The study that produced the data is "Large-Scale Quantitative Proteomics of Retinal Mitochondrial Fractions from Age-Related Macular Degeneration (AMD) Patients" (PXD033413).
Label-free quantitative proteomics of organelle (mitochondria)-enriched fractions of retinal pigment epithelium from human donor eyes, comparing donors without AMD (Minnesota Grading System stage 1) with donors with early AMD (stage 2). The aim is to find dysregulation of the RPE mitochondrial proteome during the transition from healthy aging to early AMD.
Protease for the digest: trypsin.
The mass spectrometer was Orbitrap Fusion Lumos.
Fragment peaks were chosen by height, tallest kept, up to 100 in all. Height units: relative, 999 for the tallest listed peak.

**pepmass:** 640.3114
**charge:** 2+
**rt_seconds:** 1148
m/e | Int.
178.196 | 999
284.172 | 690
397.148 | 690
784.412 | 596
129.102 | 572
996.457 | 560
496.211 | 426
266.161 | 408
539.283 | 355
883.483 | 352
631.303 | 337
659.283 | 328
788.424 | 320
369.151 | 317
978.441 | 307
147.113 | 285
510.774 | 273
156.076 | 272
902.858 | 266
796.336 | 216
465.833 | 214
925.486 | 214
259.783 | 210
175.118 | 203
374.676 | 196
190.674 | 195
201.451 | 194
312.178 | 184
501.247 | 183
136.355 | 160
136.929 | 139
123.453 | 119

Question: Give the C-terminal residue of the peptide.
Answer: The residue is lysine (K).

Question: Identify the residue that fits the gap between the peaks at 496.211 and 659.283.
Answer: Subtraction gives 163.072, which matches the residue mass of tyrosine (Y) (163.063).

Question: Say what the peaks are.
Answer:
284.172 y_2
397.148 b_4
784.412 y_6
129.102 y_1-H2O
996.457 b_9
496.211 b_5
266.161 y_2-H2O
539.283 y_9^2
883.483 y_7
631.303 prec-H2O^2
659.283 b_6
369.151 a_4
978.441 b_9-H2O
147.113 y_1
510.774 y_8^2
796.336 b_7
501.247 internal-VYHT

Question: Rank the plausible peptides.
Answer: SDGHVYHTVHK
Posterior probability: 0.99
Other candidates: none found

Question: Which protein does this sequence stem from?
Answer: Sodium-dependent phosphate transporter 2 (SLC20A2, Q08357), residues 339 to 349.

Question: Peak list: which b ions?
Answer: b4, b5, b6, b7 and b9.